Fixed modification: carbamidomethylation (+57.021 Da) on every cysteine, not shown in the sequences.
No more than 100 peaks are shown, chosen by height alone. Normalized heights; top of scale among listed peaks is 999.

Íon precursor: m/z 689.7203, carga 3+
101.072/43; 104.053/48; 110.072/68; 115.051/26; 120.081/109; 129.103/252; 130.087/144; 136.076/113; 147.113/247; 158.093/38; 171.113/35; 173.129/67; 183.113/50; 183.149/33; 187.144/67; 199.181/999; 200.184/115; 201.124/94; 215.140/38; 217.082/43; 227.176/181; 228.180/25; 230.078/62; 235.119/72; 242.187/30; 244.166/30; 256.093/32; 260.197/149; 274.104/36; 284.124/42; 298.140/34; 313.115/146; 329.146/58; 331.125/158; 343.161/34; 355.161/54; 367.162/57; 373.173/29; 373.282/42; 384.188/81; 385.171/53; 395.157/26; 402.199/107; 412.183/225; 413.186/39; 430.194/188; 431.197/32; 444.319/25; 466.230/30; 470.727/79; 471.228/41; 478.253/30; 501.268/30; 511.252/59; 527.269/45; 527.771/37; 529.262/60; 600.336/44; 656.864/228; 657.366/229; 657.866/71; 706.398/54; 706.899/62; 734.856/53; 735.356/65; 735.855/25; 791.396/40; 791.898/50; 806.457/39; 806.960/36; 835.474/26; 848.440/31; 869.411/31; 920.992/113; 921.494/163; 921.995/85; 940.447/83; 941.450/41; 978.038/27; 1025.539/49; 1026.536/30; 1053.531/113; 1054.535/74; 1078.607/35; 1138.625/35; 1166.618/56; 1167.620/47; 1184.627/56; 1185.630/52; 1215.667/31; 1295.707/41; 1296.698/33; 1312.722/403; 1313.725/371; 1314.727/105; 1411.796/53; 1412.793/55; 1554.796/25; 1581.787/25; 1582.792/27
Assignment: IIGGDTVVPHSRPYMALLK
Confidence: confident
Modifications: none; Chemical formula: C94H155N25O25S; Monoisotopic mass: 2066.1347 Da; Matched intensity: 65%; Bond coverage: 11 of 18; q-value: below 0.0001; From protein: Granzyme A (Gzma, P11032)
Annotated peaks: [(104.053, "immonium M"), (110.072, "immonium H"), (115.051, "internal GG"), (129.103, "y1-H2O"), (130.087, "y1-NH3"), (136.076, "immonium Y"), (147.113, "y1"), (171.113, "internal IG"), (173.129, "internal TV-CO"), (183.113, "internal TV-H2O"), (187.144, "y3++"), (199.181, "a2"), (200.184, "a2 isotope"), (201.124, "internal TV"), (217.082, "internal DT"), (227.176, "b2"), (228.180, "b2 isotope"), (230.078, "internal GGD"), (235.119, "internal PH"), (242.187, "y2-H2O"), (256.093, "internal GDT-H2O"), (260.197, "y2"), (274.104, "internal GDT"), (331.125, "internal GGDT"), (343.161, "internal IGGD"), (373.173, "internal GDTV"), (373.282, "y3"), (444.319, "y4"), (478.253, "internal PHSR"), (656.864, "y11++"), (657.366, "y11++ isotope"), (657.866, "y11++ 2nd isotope"), (706.398, "y12++"), (706.899, "y12++ isotope"), (806.457, "y14++"), (806.960, "y14++ isotope"), (835.474, "y7"), (920.992, "y17++"), (921.494, "y17++ isotope"), (921.995, "y17++ 2nd isotope"), (1078.607, "y9"), (1215.667, "y10"), (1295.707, "y11-NH3"), (1312.722, "y11"), (1313.725, "y11 isotope"), (1314.727, "y11 2nd isotope"), (1411.796, "y12"), (1412.793, "y12 isotope")]

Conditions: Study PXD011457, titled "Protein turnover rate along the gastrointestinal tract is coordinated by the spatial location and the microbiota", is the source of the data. The origin of the sample is Mus musculus. Proteolysis was carried out with trypsin. Fragmentation used: HCD.